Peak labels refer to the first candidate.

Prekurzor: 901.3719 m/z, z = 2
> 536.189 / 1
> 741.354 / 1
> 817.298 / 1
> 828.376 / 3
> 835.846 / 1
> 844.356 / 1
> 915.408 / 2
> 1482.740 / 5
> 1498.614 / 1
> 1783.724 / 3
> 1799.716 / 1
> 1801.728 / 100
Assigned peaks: y7 (828.376) | y8 (915.408) | y13 (1498.614) | b5-H2O (536.189)
Top candidate: DSTSYFDASPSMSNHR
Reliability: 60%

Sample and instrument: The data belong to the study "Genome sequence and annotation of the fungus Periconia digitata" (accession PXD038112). The sample was obtained from Periconia digitata. Experimental condition: strain: Y3 (CNCM I-4278); material: mycelium. Protease used: trypsin. What were the spectra measured on? timsTOF Pro.